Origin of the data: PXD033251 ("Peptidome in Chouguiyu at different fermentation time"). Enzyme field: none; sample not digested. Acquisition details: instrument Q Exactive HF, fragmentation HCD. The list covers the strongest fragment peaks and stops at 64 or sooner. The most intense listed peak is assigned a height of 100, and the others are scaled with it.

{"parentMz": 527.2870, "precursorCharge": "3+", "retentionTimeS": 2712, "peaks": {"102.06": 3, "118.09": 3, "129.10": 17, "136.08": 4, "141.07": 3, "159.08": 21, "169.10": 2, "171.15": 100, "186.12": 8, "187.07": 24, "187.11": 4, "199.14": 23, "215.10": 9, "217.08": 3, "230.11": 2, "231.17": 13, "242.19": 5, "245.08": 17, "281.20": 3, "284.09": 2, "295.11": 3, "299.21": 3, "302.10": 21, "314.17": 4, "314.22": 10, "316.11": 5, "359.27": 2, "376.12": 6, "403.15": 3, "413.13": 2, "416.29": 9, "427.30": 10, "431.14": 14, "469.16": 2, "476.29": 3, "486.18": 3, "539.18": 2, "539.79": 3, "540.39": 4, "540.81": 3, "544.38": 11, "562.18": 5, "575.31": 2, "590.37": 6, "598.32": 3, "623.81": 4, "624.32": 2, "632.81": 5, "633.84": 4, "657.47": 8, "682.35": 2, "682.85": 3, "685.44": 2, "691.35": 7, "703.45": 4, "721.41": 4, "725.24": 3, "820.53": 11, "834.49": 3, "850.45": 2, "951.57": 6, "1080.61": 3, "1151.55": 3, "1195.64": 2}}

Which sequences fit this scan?
VVDADEMYLKGKLV
Confidence: 99%
Also possible: n/a

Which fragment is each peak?
102.06	imm E
118.09	y1
136.08	imm Y
159.08	int DA-CO
171.15	a2
186.12	int KG
187.07	int DA
187.11	int VD-CO
199.14	b2
215.10	int VD
217.08	int DE-CO
231.17	y2
242.19	int LK
245.08	int DE
295.11	int MY
299.21	int LKG
302.10	int DAD
314.17	b3
314.22	int KGK
316.11	int ADE
359.27	y3
376.12	int DEM
416.29	y4
427.30	int LKGK
431.14	int DADE
476.29	y8++
539.18	int DEMY
540.81	y9++
544.38	y5
598.32	y10++
633.84	y11++
657.47	y6
682.35	y12-H2O++
682.85	y12-NH3++
691.35	y12++
820.53	y7
951.57	y8
1080.61	y9
1195.64	y10

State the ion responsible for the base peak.
m/z 171.15: a2, the first 2 residues (VV), charge 1+, minus CO.

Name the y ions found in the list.
y1, y2, y3, y4, y5, y6, y7, y8, y9, y10, y11 and y12.

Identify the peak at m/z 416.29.
It is y4 at m/z 416.29: the last 4 residues (GKLV), charge 1+.